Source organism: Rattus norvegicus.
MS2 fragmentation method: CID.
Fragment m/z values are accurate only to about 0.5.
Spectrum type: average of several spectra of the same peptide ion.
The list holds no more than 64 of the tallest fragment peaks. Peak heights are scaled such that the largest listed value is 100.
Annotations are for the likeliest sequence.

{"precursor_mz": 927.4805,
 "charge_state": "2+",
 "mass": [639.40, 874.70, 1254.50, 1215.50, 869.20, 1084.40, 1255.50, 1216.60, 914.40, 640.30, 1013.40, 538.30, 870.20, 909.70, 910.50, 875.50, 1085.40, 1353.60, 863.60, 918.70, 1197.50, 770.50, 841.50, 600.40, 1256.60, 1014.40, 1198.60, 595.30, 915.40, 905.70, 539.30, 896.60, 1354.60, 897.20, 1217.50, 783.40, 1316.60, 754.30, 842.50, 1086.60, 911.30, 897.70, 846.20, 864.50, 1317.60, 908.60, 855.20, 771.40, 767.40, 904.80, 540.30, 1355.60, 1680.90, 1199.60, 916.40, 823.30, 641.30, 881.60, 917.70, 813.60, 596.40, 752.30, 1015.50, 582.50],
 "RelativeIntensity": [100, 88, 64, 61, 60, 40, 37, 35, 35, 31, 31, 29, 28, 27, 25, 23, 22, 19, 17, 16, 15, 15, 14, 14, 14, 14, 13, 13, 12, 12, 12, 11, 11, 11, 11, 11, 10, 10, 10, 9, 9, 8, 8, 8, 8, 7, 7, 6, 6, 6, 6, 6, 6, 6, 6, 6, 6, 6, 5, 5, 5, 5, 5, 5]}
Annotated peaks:
y5 or b7-H2O	639.40
y11	1254.50
b12	1215.50
y9	1084.40
y11 13C	1255.50
b12 13C	1216.60
y7	914.40
y8	1013.40
y4	538.30
y9 13C	1085.40
y12	1353.60
y16^2	863.60
parent-H2O^2	918.70
y10	1197.50
b8	770.50
b9	841.50
b6	600.40
y8 13C	1014.40
y7 13C	915.40
y4 13C	539.30
y12 13C	1354.60
y7-NH3	897.20
b13	1316.60
y6	754.30
b9 13C	842.50
b13 13C	1317.60
b8 13C	771.40
b9-H2O	823.30
b8-H2O	752.30
b6-H2O	582.50
ID: KTTGLVGLAVC(cam)DTPHER, probability 0.99
Calculated mass: 1852.9465 Da; Stretches of unproven order: T2-L5, P14-R17